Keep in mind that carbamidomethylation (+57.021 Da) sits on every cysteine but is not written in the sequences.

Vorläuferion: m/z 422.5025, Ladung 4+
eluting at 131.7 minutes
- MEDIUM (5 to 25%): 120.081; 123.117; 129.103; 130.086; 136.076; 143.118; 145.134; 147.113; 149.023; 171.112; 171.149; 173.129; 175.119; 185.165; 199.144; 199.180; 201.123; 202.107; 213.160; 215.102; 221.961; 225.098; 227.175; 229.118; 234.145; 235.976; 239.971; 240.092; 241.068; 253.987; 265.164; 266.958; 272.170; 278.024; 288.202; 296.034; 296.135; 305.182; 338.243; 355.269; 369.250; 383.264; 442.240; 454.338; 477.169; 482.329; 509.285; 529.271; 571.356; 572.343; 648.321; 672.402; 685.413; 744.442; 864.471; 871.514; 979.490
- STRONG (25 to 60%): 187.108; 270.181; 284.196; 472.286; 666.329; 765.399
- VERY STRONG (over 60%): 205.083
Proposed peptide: LGIVVLLDVVHSHASK, high
Modified residues: none; Formula: C77H131N21O21; Theoretical neutral mass: 1685.9828 Da; Precursor error: -1.2 ppm; Share of listed intensity explained: 41%; Cleavages seen: 13 of 15; Residues whose order the peaks leave open: L1-G2
Annotation:
* 147.113 = y1
* 234.145 = y2
* 305.182 = y3
* 442.240 = y4
* 529.271 = y5
* 666.329 = y6
* 765.399 = y7
* 864.471 = y8
* 979.490 = y9
* 171.112 = b2
* 284.196 = b3
* 383.264 = b4
* 482.329 = b5
* 129.103 = y1-H2O
* 130.086 = y1-NH3
* 648.321 = y6-H2O
* 143.118 = a2
* 355.269 = a4
* 454.338 = a5
* 270.181 = internal GIV
* 296.135 = internal SHA
* 369.250 = internal GIVV

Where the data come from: Sample: Schistosoma mansoni. The sample: material: male head; time: adult, 45 days after mouse infection; sex: male. Proteins were subjected to digestion with trypsin.